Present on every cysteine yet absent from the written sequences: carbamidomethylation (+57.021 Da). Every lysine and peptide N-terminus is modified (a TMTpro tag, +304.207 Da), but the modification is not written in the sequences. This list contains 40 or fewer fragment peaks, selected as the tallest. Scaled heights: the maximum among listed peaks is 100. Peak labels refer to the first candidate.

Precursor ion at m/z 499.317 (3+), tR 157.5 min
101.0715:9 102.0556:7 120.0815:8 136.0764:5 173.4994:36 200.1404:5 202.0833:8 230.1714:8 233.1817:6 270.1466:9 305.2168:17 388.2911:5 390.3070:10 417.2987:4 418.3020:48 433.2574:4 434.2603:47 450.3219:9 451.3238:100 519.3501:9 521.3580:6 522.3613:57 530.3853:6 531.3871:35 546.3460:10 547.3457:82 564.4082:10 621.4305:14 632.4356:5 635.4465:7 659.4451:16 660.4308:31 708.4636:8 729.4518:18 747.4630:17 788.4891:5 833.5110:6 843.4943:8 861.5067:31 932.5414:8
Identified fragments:
101.0715 immonium Q
102.0556 immonium E
305.2168 tag ion
390.3070 a1
418.3020 b1
451.3238 y1
531.3871 b2
564.4082 y2
621.4305 y3
659.4451 b3
708.4636 y4
788.4891 b4
932.5414 b6
Interpretation: ILQESGLK
Conf.: 50%
Close rivals: LIQESGLK - 50%
The I/L forms fit the peaks equally well.
Likely also present: EIISNLAK/3 at m/z 499.32, with y2 522.3613, b2 547.3457, y3 635.4465, b3 660.4308, b4 747.4630, b5 861.5067

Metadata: Sample source (organism): Mus musculus. Peptides were generated by digestion with trypsin. Instrument: Orbitrap Fusion (fragmentation by HCD).